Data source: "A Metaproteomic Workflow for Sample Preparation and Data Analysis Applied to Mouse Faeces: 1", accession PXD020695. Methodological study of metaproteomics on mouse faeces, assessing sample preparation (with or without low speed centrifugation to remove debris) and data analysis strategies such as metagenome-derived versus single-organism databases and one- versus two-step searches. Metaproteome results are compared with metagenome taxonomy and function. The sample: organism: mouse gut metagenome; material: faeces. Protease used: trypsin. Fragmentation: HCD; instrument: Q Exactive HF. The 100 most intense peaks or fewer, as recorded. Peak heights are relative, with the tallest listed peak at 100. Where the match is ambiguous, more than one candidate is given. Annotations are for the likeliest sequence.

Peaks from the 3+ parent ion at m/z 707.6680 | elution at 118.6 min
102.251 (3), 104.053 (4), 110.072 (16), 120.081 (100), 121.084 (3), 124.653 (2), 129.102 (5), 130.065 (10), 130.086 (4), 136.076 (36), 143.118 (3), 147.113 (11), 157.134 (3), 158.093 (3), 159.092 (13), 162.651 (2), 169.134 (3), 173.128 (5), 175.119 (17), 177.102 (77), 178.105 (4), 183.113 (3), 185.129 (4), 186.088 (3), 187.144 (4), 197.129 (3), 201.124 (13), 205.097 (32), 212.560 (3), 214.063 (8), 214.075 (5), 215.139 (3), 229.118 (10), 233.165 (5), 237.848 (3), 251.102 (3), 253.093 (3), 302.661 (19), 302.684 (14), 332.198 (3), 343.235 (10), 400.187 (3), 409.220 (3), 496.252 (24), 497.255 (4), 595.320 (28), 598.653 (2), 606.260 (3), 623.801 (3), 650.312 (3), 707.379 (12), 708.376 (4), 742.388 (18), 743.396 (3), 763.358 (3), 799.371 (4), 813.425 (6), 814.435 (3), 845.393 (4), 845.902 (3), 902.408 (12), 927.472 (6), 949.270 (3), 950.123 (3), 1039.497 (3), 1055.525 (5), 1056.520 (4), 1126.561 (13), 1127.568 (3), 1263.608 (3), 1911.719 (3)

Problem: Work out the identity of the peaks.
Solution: 110.072 [immonium H], 120.081 [immonium F], 121.084 [immonium F 13C], 136.076 [immonium Y], 158.093 [y1-NH3], 175.119 [y1], 177.102 [a2], 178.105 [a2 13C], 186.088 [int. NA], 201.124 [int. LD-CO], 205.097 [b2], 229.118 [int. LD], 253.093 [int. DH], 409.220 [y3], 496.252 [y4], 497.255 [y4 13C], 595.320 [y5], 623.801 [y11-NH3^2], 742.388 [y6], 743.396 [y6 13C], 763.358 [y13^2], 813.425 [y7], 814.435 [y7 13C], 902.408 [y15^2], 927.472 [y8], 1055.525 [y9], 1056.520 [y9 13C], 1126.561 [y10], 1127.568 [y10 13C]

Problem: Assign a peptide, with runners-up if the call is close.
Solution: GFLDYFDHAQNAFVSAYR (prob. 99%)